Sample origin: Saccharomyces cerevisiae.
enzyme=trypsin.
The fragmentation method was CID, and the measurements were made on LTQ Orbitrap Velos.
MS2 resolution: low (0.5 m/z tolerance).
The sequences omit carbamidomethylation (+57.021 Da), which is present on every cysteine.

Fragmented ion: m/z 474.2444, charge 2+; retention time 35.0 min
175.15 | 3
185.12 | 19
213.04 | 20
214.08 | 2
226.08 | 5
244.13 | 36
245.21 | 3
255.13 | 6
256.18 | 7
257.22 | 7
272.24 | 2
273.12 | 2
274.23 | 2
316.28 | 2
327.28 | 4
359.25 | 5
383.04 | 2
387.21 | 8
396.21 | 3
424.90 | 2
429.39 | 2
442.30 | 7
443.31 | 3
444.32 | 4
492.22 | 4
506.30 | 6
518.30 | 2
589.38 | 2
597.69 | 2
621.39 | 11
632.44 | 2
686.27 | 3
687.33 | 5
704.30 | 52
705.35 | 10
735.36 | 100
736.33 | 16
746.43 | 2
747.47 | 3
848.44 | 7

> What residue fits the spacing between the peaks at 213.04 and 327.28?
The peaks are 114.24 apart, matching asparagine (N) with residue mass 114.04.

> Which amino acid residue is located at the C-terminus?
Lysine (K)

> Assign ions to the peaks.
a2 = 185.12 | b2 = 213.04 | y2 = 244.13 | b3 = 327.28 | y3 = 359.25 | y7^2 = 424.90 | b4 = 442.30 | b4 M+1 = 443.31 | y4 = 506.30 | b5 = 589.38 | y5 = 621.39 | b6-H2O = 686.27 | b6-NH3 = 687.33 | b6 = 704.30 | b6 M+1 = 705.35 | y6 = 735.36 | y6 M+1 = 736.33 | y7 = 848.44

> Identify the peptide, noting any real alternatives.
  VLNDFDPK (99%)

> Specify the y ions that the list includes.
y2, y3, y4, y5, y6 and y7.

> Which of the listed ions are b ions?
b2, b3, b4, b5 and b6.